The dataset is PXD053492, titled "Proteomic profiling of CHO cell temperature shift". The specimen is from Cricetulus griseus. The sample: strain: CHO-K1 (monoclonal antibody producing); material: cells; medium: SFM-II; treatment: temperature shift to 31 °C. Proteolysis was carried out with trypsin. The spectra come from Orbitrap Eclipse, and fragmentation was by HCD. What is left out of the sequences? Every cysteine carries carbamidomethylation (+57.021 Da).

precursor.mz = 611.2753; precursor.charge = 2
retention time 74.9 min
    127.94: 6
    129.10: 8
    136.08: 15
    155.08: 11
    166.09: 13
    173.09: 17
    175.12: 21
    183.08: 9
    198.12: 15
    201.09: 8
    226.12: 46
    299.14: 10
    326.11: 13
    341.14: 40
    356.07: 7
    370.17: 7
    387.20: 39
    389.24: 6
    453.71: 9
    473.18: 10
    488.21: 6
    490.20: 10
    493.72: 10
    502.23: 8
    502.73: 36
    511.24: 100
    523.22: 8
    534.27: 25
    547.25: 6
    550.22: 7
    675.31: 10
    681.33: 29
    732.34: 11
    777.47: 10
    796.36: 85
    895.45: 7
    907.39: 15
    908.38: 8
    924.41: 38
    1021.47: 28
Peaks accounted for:
a2	173.09
y1	175.12
b2-H2O	183.08
int(PQ-CO)	198.12
b2	201.09
int(PQ)	226.12
int(PQD)	341.14
y3-NH3	370.17
y3	387.20
y7-H2O++	453.71
int(PQDF)	488.21
y8-H2O++	502.23
y8-NH3++	502.73
y8++	511.24
b5-H2O	523.22
y4	534.27
y5	681.33
y6	796.36
y7-NH3	907.39
y7	924.41
y8	1021.47
Match: EAPQDFFPDR
Match probability: 0.99
Theoretical neutral mass: 1220.5462 Da; Precursor mass error: -8.3 ppm; Backbone bonds with an ion: 7 of 9; Measured neutral mass: 1220.536 Da; Order not shown by the fragments: E1-A2, P8-D9